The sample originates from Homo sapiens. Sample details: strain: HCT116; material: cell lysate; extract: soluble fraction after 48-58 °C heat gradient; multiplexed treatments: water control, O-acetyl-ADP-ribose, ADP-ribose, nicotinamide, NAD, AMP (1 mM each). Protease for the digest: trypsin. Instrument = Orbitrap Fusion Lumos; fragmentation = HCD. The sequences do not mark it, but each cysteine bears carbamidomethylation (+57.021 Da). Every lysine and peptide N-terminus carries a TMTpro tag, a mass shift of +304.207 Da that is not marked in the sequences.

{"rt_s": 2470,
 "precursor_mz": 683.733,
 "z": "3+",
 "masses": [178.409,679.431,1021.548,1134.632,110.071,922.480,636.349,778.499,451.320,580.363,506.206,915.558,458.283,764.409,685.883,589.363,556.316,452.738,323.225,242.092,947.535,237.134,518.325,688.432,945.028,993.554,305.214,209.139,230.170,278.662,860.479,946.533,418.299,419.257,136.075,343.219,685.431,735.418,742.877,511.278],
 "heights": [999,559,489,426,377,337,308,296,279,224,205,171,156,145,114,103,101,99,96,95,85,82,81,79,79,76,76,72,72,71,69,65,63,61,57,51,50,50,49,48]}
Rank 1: SISGDTGVIHVVEK
Match confidence: confident
Modified residues: only the fixed ones
Formula: C78[13C]14H155N19[15N]4O28
Intensity explained: 61%
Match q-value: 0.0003
Source protein: Nicastrin (NCSTN, Q92542)
Protein positions: 65-78
Species: Homo sapiens
Peptide ends: one end was not made by the enzyme
Identified fragments:
| m/z | ion |
|---|---|
| 679.431 | y3 |
| 1021.548 | b8 |
| 1134.632 | b9 |
| 110.071 | imm(H) |
| 922.480 | b7 |
| 636.349 | b10²⁺ |
| 778.499 | y4 |
| 451.320 | y1 |
| 580.363 | y2 |
| 915.558 | y5 |
| 458.283 | y5²⁺ |
| 764.409 | b5 |
| 685.883 | b11²⁺ |
| 237.134 | internal HV |
| 993.554 | a8 |
| 305.214 | whole tag |
| 209.139 | internal HV-CO |
| 735.418 | b12²⁺ |